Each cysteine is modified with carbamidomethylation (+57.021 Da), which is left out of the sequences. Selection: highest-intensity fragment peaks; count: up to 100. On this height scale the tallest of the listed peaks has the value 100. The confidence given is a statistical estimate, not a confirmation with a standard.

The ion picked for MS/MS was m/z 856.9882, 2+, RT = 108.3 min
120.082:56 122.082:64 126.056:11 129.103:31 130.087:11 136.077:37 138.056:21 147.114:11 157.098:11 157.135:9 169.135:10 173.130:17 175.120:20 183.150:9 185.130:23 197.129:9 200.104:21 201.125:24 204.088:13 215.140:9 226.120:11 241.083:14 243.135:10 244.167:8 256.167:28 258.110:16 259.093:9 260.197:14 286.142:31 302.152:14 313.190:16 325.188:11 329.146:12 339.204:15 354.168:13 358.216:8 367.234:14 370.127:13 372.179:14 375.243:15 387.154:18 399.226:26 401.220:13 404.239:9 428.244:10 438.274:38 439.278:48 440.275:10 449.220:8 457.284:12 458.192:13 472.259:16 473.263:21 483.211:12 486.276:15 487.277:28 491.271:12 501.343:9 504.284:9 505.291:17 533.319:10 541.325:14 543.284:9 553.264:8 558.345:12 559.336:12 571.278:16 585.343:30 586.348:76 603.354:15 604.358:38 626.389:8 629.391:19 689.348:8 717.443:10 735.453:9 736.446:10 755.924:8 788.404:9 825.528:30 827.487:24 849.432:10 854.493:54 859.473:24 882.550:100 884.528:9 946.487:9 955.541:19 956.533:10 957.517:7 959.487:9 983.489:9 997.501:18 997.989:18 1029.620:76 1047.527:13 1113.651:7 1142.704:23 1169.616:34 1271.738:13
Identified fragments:
147.114 → y1 +K
260.197 → y2 +L
501.343 → y4 +QI
825.528 → y7 +PVQ
882.550 → y8 +G
1029.620 → y9 +F
1142.704 → y10 +I
1271.738 → y11 +E
185.130 → b2 +IA
313.190 → b3 +Q
571.278 → b5 +EE
129.103 → y1-H2O
130.087 → y1-NH3
755.924 → y13-H2O++
553.264 → b5-H2O
157.135 → a2
543.284 → a5
302.152 → int(FGP)
325.188 → int(PVQ)
329.146 → int(AQE)
354.168 → int(EEI-H2O)
372.179 → int(EEI)
387.154 → int(QEE)
401.220 → int(FGPV)
458.192 → int(AQEE)
120.082 → imm F
Top candidate: IAQEEIFGPVQQILK
ID confidence: 0.99
Molecular formula: C79H129N19O23 | Mass error: +6.4 ppm | Share of listed intensity explained: 30% | Measured neutral mass: 1711.962 Da | Order not fixed by the main ion series: I1-A2, P9-Q11, Q12-I13

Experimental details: Species listed for the study: Ixodes scapularis and Oryctolagus cuniculus. Digest: trypsin. Instrument: Q Exactive HF.